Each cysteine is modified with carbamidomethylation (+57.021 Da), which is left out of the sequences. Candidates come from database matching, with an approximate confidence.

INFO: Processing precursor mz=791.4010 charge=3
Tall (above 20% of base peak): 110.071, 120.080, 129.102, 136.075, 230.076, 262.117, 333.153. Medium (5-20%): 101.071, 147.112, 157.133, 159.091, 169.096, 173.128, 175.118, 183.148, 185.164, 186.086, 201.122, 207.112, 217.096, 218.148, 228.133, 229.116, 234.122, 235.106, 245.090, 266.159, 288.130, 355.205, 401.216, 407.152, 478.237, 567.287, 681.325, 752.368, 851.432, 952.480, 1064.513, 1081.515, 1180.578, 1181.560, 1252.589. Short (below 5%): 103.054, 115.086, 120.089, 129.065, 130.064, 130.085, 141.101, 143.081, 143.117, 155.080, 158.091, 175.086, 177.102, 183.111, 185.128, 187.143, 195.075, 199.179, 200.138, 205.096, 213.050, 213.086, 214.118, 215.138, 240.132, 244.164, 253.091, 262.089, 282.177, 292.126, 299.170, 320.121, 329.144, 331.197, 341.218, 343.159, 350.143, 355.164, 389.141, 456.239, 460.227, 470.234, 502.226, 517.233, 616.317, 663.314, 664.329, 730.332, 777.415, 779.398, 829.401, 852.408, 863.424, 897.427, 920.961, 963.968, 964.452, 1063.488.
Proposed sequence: FNALSGFDLNLVETVANPDHKA
P(correct): 0.99
Chemical formula: C106H162N28O34; Measured neutral mass: 2371.181 Da; Order taken from the database: F1-N2, S5-L11, K21-A22
Ions assigned: 218.148 y2 +KA; 355.205 y3 +H; 470.234 y4 +D; 567.287 y5 +P; 681.325 y6 +N; 752.368 y7 +A; 851.432 y8 +V; 952.480 y9 +T; 1081.515 y10 +E; 1180.578 y11 +V; 963.968 y18++; 262.117 b2 +FN; 333.153 b3 +A; 200.138 y2-H2O; 201.122 y2-NH3; 663.314 y6-H2O; 1063.488 y10-H2O; 1064.513 y10-NH3; 245.090 b2-NH3; 234.122 a2; 157.133 internal-AL-CO; 158.091 internal-NA-CO; 177.102 internal-GF-CO; 185.128 internal-AL; 186.086 internal-NA; 205.096 internal-GF; 213.086 internal-PD; 228.133 internal-LN; 229.116 internal-DL; 253.091 internal-DH; 266.159 internal-HK; 292.126 internal-SGF; 299.170 internal-NAL; 320.121 internal-GFD; 341.218 internal-LNL; 343.159 internal-DLN; 350.143 internal-PDH; 407.152 internal-SGFD; 456.239 internal-DLNL; 478.237 internal-PDHK; 110.071 imm H; 120.080 imm F

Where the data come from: Digestion was done with trypsin. Fragmentation: HCD; instrument: Q Exactive.